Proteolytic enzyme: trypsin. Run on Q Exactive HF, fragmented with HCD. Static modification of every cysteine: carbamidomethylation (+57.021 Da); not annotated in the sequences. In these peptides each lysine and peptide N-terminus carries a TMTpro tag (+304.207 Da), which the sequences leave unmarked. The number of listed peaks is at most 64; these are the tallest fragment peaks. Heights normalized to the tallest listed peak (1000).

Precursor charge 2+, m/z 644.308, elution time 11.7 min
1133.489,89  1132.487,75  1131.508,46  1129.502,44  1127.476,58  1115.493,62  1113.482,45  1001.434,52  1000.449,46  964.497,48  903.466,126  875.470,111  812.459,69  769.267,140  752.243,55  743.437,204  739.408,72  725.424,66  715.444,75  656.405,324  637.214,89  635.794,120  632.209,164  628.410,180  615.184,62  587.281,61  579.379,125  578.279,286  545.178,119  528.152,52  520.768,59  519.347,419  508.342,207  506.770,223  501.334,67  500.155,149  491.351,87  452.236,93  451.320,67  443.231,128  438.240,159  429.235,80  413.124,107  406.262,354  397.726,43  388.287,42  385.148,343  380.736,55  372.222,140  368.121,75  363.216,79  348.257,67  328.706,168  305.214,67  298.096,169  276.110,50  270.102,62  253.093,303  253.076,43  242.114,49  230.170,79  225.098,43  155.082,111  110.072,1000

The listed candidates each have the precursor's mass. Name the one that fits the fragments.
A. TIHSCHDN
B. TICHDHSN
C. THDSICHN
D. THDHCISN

TIHSCHDN, listed as A.

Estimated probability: 0.99
Fragment annotation: imm(H) = 110.072, int(HS) = 225.098, int(HD) = 253.093, int(CH-CO) = 270.102, int(CH) = 298.096, whole tag = 305.214, b4-H2O^2 = 363.216, y3-NH3 = 368.121, b4^2 = 372.222, y3 = 385.148, b1 = 406.262, int(CHD) = 413.124, b5-H2O^2 = 443.231, b5^2 = 452.236, a2 = 491.351, int(SCHD) = 500.155, b2-H2O = 501.334, b2 = 519.347, b6^2 = 520.768, y4-NH3 = 528.152, y4 = 545.178, b7^2 = 578.279, y5-NH3 = 615.184, a3 = 628.410, y5 = 632.209, precursor-NH3^2 = 635.794, b3 = 656.405, a4 = 715.444, b4-H2O = 725.424, b4 = 743.437, y6-NH3 = 752.243, y6 = 769.267, a5 = 875.470, b5 = 903.466